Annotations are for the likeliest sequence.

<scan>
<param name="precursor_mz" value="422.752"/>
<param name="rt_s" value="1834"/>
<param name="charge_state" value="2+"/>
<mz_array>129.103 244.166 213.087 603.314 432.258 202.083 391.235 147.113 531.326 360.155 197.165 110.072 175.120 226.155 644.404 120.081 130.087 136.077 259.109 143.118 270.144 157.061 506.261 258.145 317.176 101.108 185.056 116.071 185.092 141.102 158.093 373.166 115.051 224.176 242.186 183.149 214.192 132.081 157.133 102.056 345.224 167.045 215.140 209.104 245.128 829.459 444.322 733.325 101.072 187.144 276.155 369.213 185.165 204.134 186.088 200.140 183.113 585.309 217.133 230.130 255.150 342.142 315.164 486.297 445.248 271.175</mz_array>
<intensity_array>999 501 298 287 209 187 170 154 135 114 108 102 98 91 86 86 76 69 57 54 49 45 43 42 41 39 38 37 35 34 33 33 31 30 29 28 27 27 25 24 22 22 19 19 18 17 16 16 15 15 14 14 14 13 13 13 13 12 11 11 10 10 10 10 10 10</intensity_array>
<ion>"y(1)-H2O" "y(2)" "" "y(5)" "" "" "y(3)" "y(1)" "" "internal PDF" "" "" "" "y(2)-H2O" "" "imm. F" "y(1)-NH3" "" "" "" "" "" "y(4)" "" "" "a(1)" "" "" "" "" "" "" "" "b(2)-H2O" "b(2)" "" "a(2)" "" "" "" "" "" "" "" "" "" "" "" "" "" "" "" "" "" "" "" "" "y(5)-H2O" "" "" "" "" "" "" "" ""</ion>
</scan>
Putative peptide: KIPDFPK
ID confidence: 99%
Alternative assignments: none in contention
Calculated mass: 843.4854 Da
Matched intensity: 54%
Cleavages seen: 5 of 6
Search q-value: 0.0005
Source protein: Adenine phosphoribosyltransferase (apt, A0AA87NUG6)
Observed mass: 843.489 Da
Order not shown by the fragments: K1-I2
Looks chimeric with: SNLVSGIR, 2+, precursor 423.25. Ions: y(1) 175.120, b(2) 202.083, b(3) 315.164, y(3) 345.224, y(4) 432.258, y(5) 531.326

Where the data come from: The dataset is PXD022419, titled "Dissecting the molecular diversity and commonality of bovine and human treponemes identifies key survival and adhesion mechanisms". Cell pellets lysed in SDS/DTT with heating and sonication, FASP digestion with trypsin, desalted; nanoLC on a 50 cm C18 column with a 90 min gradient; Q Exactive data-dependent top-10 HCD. The sample: material: cell pellet. Peptides were produced with trypsin as the protease. Instrument: Q Exactive.